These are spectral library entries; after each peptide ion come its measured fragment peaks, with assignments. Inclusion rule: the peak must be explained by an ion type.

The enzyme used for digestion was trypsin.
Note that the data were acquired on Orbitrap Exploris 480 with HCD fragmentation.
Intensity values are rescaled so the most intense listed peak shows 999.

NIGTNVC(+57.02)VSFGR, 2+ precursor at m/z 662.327
120.081 ... 25 (immonium F)
159.077 ... 19 (GT internal)
175.119 ... 45 (y1+)
200.139 ... 946 (a2+)
211.107 ... 24 (b2-NH3+)
216.098 ... 21 (TN internal)
228.135 ... 268 (b2+)
232.141 ... 49 (y2+)
255.109 ... 23 (GTN-H2O internal)
268.130 ... 28 (b3-NH3+)
273.120 ... 32 (GTN internal)
285.156 ... 51 (b3+)
372.188 ... 36 (GTNV internal)
379.209 ... 53 (y3+)
386.203 ... 20 (b4+)
466.241 ... 214 (y4+)
539.758 ... 37 (y10-H2O++)
565.309 ... 119 (y5+)
582.288 ... 19 (b6-NH3+)
708.316 ... 27 (y6-NH3+)
725.339 ... 488 (y6+)
824.408 ... 181 (y7+)
921.427 ... 22 (y8-NH3+)
938.450 ... 208 (y8+)
1039.498 ... 151 (y9+)
1078.509 ... 102 (y10-H2O+)
1096.520 ... 999 (y10+)
Confidence: high

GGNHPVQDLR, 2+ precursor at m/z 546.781
110.071 ... 407 (immonium H)
158.092 ... 23 (y1-NH3+)
169.133 ... 29 (PV-CO internal)
175.119 ... 115 (y1+)
197.128 ... 21 (PV internal)
224.114 ... 33 (NH-CO internal)
235.119 ... 21 (HP internal)
252.109 ... 28 (NH internal)
271.177 ... 29 (y2-NH3+)
288.203 ... 714 (y2+)
325.187 ... 25 (PVQ internal)
338.157 ... 412 (a4+)
349.125 ... 37 (b4-NH3+)
364.208 ... 41 (y6++)
366.152 ... 196 (b4+)
403.229 ... 21 (y3+)
423.732 ... 36 (y7-H2O++)
432.738 ... 62 (y7++)
440.214 ... 86 (PVQD internal)
463.204 ... 20 (b5+)
514.263 ... 17 (y4-NH3+)
531.288 ... 58 (y4+)
538.267 ... 62 (prec-NH3++)
562.273 ... 27 (b6+)
630.357 ... 70 (y5+)
710.383 ... 41 (y6-NH3+)
727.409 ... 999 (y6+)
788.332 ... 49 (b8-NH3+)
805.357 ... 143 (b8+)
864.467 ... 35 (y7+)
Confidence: high

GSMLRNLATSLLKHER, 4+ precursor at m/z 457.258
110.071 ... 365 (immonium H)
117.066 ... 379 (a2+)
145.061 ... 287 (b2+)
173.128 ... 164 (SL-CO internal)
175.119 ... 527 (y1+)
185.128 ... 130 (LA internal)
201.123 ... 192 (SL internal)
221.114 ... 202 (y3++)
285.162 ... 160 (y4++)
304.162 ... 191 (y2+)
341.704 ... 179 (y5++)
398.246 ... 205 (y6++)
441.220 ... 968 (y3+)
441.762 ... 269 (y7++)
479.948 ... 139 (y12+++)
492.285 ... 533 (y8++)
517.642 ... 497 (y13+++)
527.804 ... 318 (y9++)
561.322 ... 411 (y14+++)
569.315 ... 999 (y4+)
659.329 ... 245 (b6+)
682.400 ... 780 (y5+)
795.484 ... 203 (y6+)
882.515 ... 231 (y7+)
Confidence: high

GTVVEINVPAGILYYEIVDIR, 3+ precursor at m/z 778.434
136.076 ... 738 (immonium Y)
169.097 ... 74 (PA internal)
175.119 ... 172 (y1+)
226.119 ... 161 (PAG internal)
228.135 ... 66 (IN internal)
229.119 ... 75 (VE internal)
240.135 ... 337 (b3-H2O+)
258.145 ... 112 (b3+)
288.203 ... 999 (y2+)
293.114 ... 85 (YE internal)
299.139 ... 129 (YY-CO internal)
327.134 ... 56 (YY internal)
339.166 ... 65 (EIN-H2O internal)
339.202 ... 186 (b4-H2O+)
357.177 ... 88 (EIN internal)
357.213 ... 93 (b4+)
403.230 ... 170 (y3+)
452.287 ... 132 (PAGIL internal)
456.245 ... 79 (VEIN internal)
468.245 ... 70 (b5-H2O+)
486.255 ... 90 (b5+)
502.299 ... 192 (y4+)
581.331 ... 57 (b6-H2O+)
615.386 ... 325 (y5+)
713.381 ... 62 (b7+)
744.425 ... 498 (y6+)
794.441 ... 97 (b8-H2O+)
795.430 ... 118 (b8-NH3+)
812.451 ... 226 (b8+)
907.487 ... 749 (y7+)
1037.562 ... 114 (b11+)
1070.552 ... 676 (y8+)
1150.646 ... 99 (b12+)
1183.635 ... 326 (y9+)
1353.740 ... 73 (y11+)
1521.830 ... 203 (y13+)
Confidence: fairly high